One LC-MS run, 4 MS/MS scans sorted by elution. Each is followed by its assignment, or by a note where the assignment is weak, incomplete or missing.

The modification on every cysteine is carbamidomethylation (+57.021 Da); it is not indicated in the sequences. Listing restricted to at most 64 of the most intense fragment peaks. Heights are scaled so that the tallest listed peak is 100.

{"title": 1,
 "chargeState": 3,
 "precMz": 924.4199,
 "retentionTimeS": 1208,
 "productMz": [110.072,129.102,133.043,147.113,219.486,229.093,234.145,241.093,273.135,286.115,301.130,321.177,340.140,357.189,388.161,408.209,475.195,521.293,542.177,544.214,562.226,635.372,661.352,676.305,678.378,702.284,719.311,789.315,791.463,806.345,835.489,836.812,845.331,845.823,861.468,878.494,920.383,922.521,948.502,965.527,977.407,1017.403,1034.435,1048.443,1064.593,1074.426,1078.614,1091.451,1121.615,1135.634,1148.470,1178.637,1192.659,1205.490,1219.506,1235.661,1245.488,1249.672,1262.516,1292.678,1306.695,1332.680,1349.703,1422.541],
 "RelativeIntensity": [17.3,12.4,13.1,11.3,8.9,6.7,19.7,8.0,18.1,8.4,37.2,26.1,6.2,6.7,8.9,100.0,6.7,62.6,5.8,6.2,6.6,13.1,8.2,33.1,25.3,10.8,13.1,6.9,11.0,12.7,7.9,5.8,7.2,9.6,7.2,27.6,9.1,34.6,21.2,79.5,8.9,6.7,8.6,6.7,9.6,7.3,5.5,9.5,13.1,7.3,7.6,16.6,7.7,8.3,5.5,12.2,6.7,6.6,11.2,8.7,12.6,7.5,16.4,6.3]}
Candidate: unidentified

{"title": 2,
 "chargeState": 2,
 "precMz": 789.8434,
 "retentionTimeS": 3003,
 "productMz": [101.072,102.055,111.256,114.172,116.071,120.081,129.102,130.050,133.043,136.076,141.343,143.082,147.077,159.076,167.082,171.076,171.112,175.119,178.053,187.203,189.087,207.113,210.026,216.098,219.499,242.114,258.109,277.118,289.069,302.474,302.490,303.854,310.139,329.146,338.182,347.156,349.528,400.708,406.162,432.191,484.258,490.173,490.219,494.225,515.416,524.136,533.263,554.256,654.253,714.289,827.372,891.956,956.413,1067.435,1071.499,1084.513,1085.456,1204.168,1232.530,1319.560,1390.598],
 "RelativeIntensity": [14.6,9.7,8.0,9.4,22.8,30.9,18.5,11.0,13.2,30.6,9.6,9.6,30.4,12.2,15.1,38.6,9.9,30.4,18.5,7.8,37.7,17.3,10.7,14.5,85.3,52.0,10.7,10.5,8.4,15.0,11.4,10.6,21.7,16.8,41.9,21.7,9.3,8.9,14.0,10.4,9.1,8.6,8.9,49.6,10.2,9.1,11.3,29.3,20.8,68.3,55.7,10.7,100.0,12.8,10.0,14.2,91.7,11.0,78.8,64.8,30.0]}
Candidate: STASFEELCSEYR 99%
Explained intensity: 63%; Bonds covered: 10 of 12; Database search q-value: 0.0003
Peak assignments:
102.055	imm(E)
120.081	imm(F)
133.043	imm(C(cam))
136.076	imm(Y)
159.076	internal-AS
171.076	b2-H2O
175.119	y1
189.087	b2
242.114	b3-H2O
277.118	internal-FE
329.146	b4-H2O
338.182	y2
347.156	b4
406.162	internal-FEE
494.225	b5
554.256	y4
714.289	y5
827.372	y6
956.413	y7
1085.456	y8
1232.530	y9
1319.560	y10
1390.598	y11

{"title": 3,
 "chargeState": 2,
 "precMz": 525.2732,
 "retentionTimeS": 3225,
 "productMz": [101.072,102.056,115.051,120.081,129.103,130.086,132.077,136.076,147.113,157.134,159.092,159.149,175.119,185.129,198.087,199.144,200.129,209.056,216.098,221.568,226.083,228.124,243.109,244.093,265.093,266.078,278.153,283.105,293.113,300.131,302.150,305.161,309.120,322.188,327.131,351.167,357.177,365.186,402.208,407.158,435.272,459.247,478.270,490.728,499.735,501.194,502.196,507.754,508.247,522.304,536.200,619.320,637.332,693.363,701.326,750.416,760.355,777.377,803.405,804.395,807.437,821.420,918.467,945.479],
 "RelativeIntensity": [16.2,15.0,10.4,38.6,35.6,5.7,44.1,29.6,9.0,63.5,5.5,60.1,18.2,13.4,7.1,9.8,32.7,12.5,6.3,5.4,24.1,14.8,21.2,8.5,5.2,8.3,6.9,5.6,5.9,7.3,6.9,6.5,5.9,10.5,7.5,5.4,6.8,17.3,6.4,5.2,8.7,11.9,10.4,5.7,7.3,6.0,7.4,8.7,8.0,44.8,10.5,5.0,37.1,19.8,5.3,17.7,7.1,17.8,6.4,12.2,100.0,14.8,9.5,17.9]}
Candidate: NQGLDSLFR 99%
Explained intensity: 37%; Bonds covered: 7 of 8; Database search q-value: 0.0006
Peak assignments:
101.072	imm(Q)
120.081	imm(F)
175.119	y1
226.083	b2-NH3
243.109	b2
283.105	b3-NH3
300.131	b3
305.161	y2-NH3
322.188	y2
435.272	y3
459.247	y8-H2O++
522.304	y4
619.320	y5-H2O
637.332	y5
750.416	y6
807.437	y7
918.467	y8-NH3

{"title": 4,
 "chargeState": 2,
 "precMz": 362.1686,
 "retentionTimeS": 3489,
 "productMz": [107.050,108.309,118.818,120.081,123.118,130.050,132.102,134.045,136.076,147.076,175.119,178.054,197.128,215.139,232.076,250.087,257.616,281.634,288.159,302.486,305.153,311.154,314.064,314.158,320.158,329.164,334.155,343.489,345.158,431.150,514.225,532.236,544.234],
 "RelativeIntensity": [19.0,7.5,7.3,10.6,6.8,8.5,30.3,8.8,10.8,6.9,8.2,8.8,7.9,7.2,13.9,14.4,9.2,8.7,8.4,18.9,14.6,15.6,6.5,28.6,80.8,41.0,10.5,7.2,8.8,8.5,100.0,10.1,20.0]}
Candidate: no peptide assigned

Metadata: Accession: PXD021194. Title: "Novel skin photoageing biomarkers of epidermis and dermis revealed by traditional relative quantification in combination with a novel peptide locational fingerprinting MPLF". Sample from Homo sapiens. Sample details: material: skin epidermis. Proteins were proteolysed with trypsin. Fragmentation was carried out by HCD, with Q Exactive as the instrument.